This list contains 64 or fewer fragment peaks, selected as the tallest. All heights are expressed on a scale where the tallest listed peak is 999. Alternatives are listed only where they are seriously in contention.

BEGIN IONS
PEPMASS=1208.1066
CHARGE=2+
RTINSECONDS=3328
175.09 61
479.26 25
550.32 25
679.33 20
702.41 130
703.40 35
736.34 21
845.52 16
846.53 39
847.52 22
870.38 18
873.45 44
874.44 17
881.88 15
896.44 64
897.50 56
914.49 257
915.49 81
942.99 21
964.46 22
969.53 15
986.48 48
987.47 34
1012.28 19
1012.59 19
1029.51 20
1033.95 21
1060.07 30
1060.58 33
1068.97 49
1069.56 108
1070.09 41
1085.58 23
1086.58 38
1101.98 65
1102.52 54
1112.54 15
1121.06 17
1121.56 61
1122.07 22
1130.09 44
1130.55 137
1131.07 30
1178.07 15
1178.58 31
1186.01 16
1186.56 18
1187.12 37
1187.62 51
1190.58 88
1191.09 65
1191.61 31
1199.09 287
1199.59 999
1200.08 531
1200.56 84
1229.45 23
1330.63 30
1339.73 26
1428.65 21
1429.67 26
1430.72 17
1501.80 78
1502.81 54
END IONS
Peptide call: YDLSGRPLNIKEDPDGENARR
Probability: 0.90
Modifications: none; Molecular formula: C101H163N33O36; Explained intensity: 55%; Bonds covered: 6 of 20
Annotated peaks: 1199.59 -> p-H2O++ | 1200.08 -> p-NH3++ | 914.49 -> y8+ | 702.41 -> y6+ | 1069.56 -> y19++ | 915.49 -> y8+ isotope | 1501.80 -> b13+ | 896.44 -> y8-H2O+ | 175.09 -> y1+ | 1502.81 -> b13+ isotope | 703.40 -> y6+ isotope | 1060.07 -> y19-H2O++ | 479.26 -> b4+ | 1029.51 -> y9+

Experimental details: The sample was prepared from Homo sapiens. Proteins were cut into peptides with trypsin. Instrument: Orbitrap Fusion Lumos, HCD. Fragment m/z values are accurate only to about 0.5.